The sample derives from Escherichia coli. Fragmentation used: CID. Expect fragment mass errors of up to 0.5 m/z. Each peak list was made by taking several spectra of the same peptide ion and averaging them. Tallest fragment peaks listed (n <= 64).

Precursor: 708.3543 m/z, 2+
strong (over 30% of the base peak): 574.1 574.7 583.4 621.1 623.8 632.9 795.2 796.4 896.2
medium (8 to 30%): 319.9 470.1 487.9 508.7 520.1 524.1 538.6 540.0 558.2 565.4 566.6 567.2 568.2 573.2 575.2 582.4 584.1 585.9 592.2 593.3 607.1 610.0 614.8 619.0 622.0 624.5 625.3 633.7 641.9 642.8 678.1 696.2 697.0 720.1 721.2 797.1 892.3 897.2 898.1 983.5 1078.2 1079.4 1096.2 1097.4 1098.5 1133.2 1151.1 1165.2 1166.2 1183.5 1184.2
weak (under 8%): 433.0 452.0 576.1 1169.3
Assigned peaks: 319.9 (y3 +SVD) | 433.0 (y4 +L) | 520.1 (y5 +S) | 621.1 (y6 +T) | 720.1 (y7 +V) | 892.3 (y9 +TA) | 524.1 (b5) | 696.2 (b7 +TA) | 795.2 (b8 +V) | 896.2 (b9 +T) | 1096.2 (b11 +SL) | 1183.5 (b12 +S) | 607.1 (b6-H2O) | 678.1 (b7-H2O) | 622.0 (y6 isotope) | 721.2 (y7 isotope) | 897.2 (b9 isotope)
Proposed sequence: SHDALTAVTSLSVD 99%
Theoretical neutral mass: 1414.6940 Da | Bonds covered: 7 of 13 | Protein match: Large ribosomal subunit protein bL32 (rpmF, P0A7N4) | Species: Escherichia coli